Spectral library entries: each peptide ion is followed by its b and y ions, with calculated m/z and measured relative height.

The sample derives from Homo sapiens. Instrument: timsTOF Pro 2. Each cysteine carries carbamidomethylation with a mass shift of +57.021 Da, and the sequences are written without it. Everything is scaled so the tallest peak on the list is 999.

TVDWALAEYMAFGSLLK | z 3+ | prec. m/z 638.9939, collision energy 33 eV
260.197 154 <y2>,
373.281 553 <y3>,
460.313 845 <y4>,
517.334 169 <y5>,
573.267 154 <b5>,
664.403 446 <y6>,
686.351 599 <b6>,
735.440 999 <y7>,
866.480 169 <y8>,
1158.586 323 <y10>,
1229.623 476 <y11>

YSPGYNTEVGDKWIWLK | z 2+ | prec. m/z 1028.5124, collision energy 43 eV
251.103 954 <b2>,
405.177 149 <b4>,
446.276 403 <y3>,
682.283 999 <b6>,
873.535 597 <y6>,
988.561 775 <y7>,
1045.583 492 <y8>,
1144.651 418 <y9>,
1273.694 552 <y10>,
1311.585 194 <b12>,
1374.742 641 <y11>,
1488.785 149 <y12>

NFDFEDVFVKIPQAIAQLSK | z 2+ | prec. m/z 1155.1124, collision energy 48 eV
262.119 550 <b2>,
546.325 204 <y5>,
653.257 204 <b5>,
659.409 449 <y6>,
955.557 999 <y9>,
1068.641 510 <y10>,
1196.736 734 <y11>,
1354.668 489 <b11>,
1656.968 489 <y15>

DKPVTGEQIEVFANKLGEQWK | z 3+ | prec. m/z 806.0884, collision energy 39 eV
501.772 764 <y8 2+>,
590.293 558 <y4>,
647.315 514 <y5>,
760.399 779 <y6>,
989.007 470 <y17 2+>,
1038.542 470 <y18 2+>,
1042.537 602 <b19 2+>,
1073.574 646 <y9>,
1087.068 999 <y19 2+>,
1097.547 397 <b10>,
1220.642 147 <y10>,
1319.711 309 <y11>

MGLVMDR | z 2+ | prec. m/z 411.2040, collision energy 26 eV
189.069 333 <b2>,
290.146 125 <y2>,
302.153 260 <b3>,
401.222 52 <b4>,
421.186 437 <y3>,
520.255 500 <y4>,
633.339 370 <y5>,
690.360 999 <y6>

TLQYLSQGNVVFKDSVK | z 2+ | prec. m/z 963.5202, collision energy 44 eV
215.139 699 <b2>,
246.181 642 <y2>,
343.198 500 <b3>,
448.240 999 <y4>,
506.261 200 <b4>,
576.335 500 <y5>,
619.345 685 <b5>,
706.377 342 <b6>,
723.404 671 <y6>,
822.472 400 <y7>,
834.436 157 <b7>,
1035.583 314 <y9>,
1092.605 642 <y10>,
1203.637 685 <b11>,
1220.663 143 <y11>,
1307.695 400 <y12>,
1350.705 200 <b12>,
1420.779 157 <y13>,
1583.843 314 <y14>

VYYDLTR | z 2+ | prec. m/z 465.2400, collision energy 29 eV
263.139 229 <b2>,
276.167 431 <y2>,
389.251 798 <y3>,
504.278 678 <y4>,
667.341 999 <y5>,
830.404 760 <y6>

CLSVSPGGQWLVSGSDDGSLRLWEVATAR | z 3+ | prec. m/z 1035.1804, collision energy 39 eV
274.122 470 <b2>,
361.154 839 <b3>,
460.222 210 <b4>,
517.309 270 <y5>,
547.254 549 <b5>,
644.307 110 <b6>,
679.881 100 <y12 2+>,
832.431 689 <y7>,
838.424 490 <y15 2+>,
866.934 350 <y16 2+>,
886.409 100 <b9>,
910.450 100 <y17 2+>,
959.984 629 <y18 2+>,
1016.527 280 <y19 2+>,
1202.106 280 <y22 2+>,
1230.617 410 <y23 2+>,
1279.143 999 <y24 2+>,
1284.641 110 <b12>,
1322.659 490 <y25 2+>,
1358.754 310 <y12>,
1372.194 400 <y26 2+>,
1415.710 440 <y27 2+>

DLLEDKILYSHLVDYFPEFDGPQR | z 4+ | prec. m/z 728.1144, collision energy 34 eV
342.202 117 <b3>,
400.230 432 <y3>,
457.252 873 <y4>,
471.245 558 <b4>,
473.225 756 <y8 2+>,
552.303 999 <b9 2+>,
572.279 522 <y5>,
664.348 783 <b11 2+>,
719.347 522 <y6>,
720.890 225 <b12 2+>,
770.424 198 <b13 2+>,
827.938 99 <b14 2+>,
848.390 459 <y7>,
909.470 432 <b15 2+>,
940.535 126 <b8>,
945.442 252 <y8>,
983.004 522 <b16 2+>,
1096.052 486 <b18 2+>,
1103.598 369 <b9>,
1190.630 108 <b10>,
1327.689 252 <b11>,
1654.869 216 <b14>

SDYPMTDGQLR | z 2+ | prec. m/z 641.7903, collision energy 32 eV
366.130 809 <b3>,
463.182 666 <b4>,
473.283 595 <y4>,
588.310 999 <y5>,
689.358 500 <y6>,
820.398 999 <y7>,
917.451 523 <y8>,
1080.514 238 <y9>

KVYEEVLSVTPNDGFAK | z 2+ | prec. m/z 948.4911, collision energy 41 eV
391.234 999 <b3>,
422.240 328 <y4>,
520.277 343 <b4>,
537.267 328 <y5>,
649.319 390 <b5>,
651.310 375 <y6>,
748.362 328 <y7>,
748.388 203 <b6>,
849.410 421 <y8>,
861.472 640 <b7>,
948.479 406 <y9>,
948.504 999 <b8>,
1035.510 593 <y10>,
1047.572 421 <b9>,
1148.595 593 <y11>,
1148.620 671 <b10>,
1247.663 187 <y12>,
1474.742 328 <b13>,
1531.764 718 <b14>

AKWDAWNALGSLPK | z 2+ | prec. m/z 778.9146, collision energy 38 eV
200.139 731 <b2>,
244.166 999 <y2>,
357.250 388 <y3>,
386.219 343 <b3>,
444.282 194 <y4>,
501.246 313 <b4>,
501.303 343 <y5>,
572.283 567 <b5>,
614.387 611 <y6>,
685.424 328 <y7>,
758.362 403 <b6>,
799.467 328 <y8>,
872.405 373 <b7>,
943.442 358 <b8>,
985.547 179 <y9>,
1056.526 388 <b9>,
1056.584 149 <y10>,
1113.548 611 <b10>,
1171.611 969 <y11>,
1200.580 358 <b11>,
1313.664 328 <b12>,
1357.690 358 <y12>,
1410.716 388 <b13>

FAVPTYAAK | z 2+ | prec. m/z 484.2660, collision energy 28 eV
219.113 371 <b2>,
289.187 269 <y3>,
318.181 154 <b3>,
452.250 365 <y4>,
553.298 218 <y5>,
650.351 999 <y6>,
749.419 160 <y7>,
820.456 70 <y8>

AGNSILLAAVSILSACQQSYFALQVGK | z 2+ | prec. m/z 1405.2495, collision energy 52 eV
303.203 899 <y3>,
431.261 366 <y4>,
669.393 766 <b7>,
910.536 333 <b10>,
1140.605 799 <y10>,
1223.736 333 <b13>,
1268.663 333 <y11>,
1310.768 766 <b14>,
1586.763 999 <y14>